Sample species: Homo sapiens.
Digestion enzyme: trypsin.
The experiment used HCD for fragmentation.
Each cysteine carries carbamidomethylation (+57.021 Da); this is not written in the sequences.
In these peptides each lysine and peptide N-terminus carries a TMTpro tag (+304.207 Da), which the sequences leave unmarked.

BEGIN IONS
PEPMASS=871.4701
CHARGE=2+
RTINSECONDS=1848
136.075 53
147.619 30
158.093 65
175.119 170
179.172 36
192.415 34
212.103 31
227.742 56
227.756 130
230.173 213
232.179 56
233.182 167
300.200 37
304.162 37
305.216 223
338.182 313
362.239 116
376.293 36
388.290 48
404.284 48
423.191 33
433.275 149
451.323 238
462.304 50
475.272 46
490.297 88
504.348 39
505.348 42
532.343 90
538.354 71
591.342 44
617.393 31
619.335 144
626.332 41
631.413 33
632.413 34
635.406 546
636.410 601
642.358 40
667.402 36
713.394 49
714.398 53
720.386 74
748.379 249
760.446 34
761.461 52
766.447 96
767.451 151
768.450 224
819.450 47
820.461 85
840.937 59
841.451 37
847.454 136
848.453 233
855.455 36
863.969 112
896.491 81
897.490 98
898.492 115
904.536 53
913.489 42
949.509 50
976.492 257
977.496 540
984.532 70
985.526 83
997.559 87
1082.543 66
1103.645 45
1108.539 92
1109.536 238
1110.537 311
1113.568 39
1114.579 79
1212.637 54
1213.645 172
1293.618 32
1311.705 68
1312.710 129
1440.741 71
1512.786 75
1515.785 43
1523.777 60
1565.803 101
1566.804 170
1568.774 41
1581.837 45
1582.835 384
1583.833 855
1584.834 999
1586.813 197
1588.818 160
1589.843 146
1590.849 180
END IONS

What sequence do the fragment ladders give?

Since the precursor at m/z 871.4701 has charge 2+, its neutral mass is 1740.926 Da.

y-ion series, C-terminus onward, starting at 19.018 (water plus a proton):
y1 451.323: +432.305 = K(+304.21)
y2 538.354: +87.031 = S
y3 635.406: +97.052 = P
y4 766.447: +131.041 = M
Step from the final y ion to the whole peptide (MH+): 975.49 = a stretch of undetermined residues

b series from the N-terminal end, starting value H+ (1.007):
b1 362.239: +361.232 = G with the terminal +304.21
b2 490.297: +128.058 = Q
b3 619.335: +129.038 = E
b4 748.379: +129.044 = E
b5 847.454: +99.075 = V
b6 976.492: +129.038 = E

matched_peptide = GQEEVEMPSK; calculated_mass = 1740.921 Da.

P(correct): 99%
Assignments: 451.323 is y1, 538.354 is y2, 635.406 is y3, 766.447 is y4, 362.239 is b1, 490.297 is b2, 619.335 is b3, 748.379 is b4, 847.454 is b5, 976.492 is b6, 617.393 is y3-H2O, 462.304 is a2, 591.342 is a3, 720.386 is a4, 305.216 is whole tag